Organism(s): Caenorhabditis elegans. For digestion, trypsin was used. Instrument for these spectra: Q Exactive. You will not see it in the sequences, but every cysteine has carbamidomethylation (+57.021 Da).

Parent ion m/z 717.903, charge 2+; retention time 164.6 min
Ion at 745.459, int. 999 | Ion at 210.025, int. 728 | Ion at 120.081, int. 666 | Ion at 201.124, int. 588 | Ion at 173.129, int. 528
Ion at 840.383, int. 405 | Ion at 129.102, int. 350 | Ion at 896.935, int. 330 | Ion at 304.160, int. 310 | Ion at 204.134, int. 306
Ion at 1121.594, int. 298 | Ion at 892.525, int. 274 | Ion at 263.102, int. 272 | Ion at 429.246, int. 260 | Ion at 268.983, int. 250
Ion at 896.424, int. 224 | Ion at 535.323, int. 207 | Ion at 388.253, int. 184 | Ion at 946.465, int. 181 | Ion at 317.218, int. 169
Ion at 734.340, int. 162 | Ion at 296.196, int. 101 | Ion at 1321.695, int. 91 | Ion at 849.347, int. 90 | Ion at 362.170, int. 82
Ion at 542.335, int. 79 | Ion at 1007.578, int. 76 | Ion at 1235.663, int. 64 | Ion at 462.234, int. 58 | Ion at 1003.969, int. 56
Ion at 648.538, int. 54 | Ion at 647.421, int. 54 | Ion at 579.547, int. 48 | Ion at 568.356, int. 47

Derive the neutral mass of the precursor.
Using (m/z − 1.00728) × 2, the mass is 1433.791 Da.

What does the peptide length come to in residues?
13 residues long.

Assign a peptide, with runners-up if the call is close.
1) ISIDNFPIFALGK: secure

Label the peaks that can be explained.
204.134: y(2) +GK | 317.218: y(3) +L | 388.253: y(4) +A | 535.323: y(5) +F | 745.459: y(7) +PI | 892.525: y(8) +F | 1121.594: y(10) +DN | 1321.695: y(12) +SI | 201.124: b(2) +IS | 129.102: y(1)-H2O | 296.196: b(3)-H2O | 173.129: a(2) | 429.246: internal-PIFA | 542.335: internal-PIFAL | 120.081: Imm-F

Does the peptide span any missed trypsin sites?
There are none.

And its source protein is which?
Cysteine protease atg-4.1 (atg-4.1, K8ESC5), residues 57 to 69.

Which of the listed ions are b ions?
b2.